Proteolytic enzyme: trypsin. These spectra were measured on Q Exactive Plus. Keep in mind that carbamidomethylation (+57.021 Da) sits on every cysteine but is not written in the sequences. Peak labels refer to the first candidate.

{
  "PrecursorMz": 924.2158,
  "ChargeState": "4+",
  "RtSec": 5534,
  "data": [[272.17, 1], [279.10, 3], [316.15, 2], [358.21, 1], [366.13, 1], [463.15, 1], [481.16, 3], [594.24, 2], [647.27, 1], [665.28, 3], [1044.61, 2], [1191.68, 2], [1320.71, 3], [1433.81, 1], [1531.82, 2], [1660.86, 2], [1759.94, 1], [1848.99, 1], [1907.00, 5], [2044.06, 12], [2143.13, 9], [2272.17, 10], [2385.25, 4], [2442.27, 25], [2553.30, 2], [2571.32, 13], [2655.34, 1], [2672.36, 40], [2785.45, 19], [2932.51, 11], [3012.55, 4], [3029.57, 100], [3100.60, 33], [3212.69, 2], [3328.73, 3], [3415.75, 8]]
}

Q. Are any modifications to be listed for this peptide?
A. Negative.

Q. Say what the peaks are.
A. 272.17 y2 | 1531.82 y12 | 1660.86 y13 | 1759.94 y14 | 1907.00 y15 | 2044.06 y16 | 2143.13 y17 | 2272.17 y18 | 2385.25 y19 | 2442.27 y20 | 2571.32 y21 | 2672.36 y22 | 2785.45 y23 | 2932.51 y24 | 3029.57 y25 | 3100.60 y26 | 3328.73 y28 | 3415.75 y29 | 279.10 b2 | 366.13 b3 | 481.16 b4 | 594.24 b5 | 665.28 b6 | 2553.30 y21-H2O | 2655.34 y22-NH3 | 3012.55 y25-NH3 | 463.15 b4-H2O | 647.27 b6-H2O | 316.15 int. SDL | 358.21 int. PFI

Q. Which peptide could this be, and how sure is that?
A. DYSDLAPFITEGLEVHFVEHYRDIFPIAFPR
Est. probability: 0.99

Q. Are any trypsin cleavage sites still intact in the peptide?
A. 1 skipped, after R22.

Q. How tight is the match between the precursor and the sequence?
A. Using the theoretical m/z of 924.2149, one obtains an error of +1.0 ppm.

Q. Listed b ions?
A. b2, b3, b4, b5 and b6.

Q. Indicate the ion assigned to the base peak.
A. That's y25 at m/z 3029.57, in other words the last 25 residues (PFITEGLEVHFVEHYRDIFPIAFPR), charge 1+.